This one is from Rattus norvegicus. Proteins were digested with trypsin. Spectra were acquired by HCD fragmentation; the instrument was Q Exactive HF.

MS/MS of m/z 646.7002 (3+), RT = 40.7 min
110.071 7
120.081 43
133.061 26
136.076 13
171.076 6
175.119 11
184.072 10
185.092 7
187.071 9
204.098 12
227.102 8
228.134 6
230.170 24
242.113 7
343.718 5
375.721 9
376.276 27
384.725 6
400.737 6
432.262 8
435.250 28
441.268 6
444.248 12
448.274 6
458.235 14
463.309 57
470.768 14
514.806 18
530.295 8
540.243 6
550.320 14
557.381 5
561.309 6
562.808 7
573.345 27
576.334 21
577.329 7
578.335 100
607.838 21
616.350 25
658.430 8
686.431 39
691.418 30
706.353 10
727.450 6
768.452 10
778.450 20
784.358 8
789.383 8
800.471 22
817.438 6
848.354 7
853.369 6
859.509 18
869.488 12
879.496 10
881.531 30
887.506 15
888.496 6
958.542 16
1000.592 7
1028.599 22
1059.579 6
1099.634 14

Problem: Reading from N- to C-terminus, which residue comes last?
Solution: Lysine, written K.

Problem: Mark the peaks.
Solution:
y1: 376.276
y2: 463.309
y3: 578.335
y4: 691.418
y5: 778.450
y6: 879.496
b3: 573.345
b4: 686.431
b5: 800.471
b6: 887.506
b7: 958.542
b8: 1059.579
y3-NH3: 561.309
b6-H2O: 869.488
a2: 432.262
a4: 658.430
a6: 859.509
tag ion: 230.170

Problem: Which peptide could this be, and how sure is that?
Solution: (+229.16)-ETLLNSATTSLN(+0.98)SK(+229.16)
Match confidence: near certain, 99%

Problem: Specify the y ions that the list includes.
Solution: y1, y2, y3, y4, y5 and y6.

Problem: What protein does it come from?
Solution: T-complex protein 1 subunit delta (Cct4, Q7TPB1), residues 161 to 174.

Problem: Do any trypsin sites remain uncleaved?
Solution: No, none.

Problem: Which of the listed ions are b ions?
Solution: b3, b4, b5, b6, b7 and b8.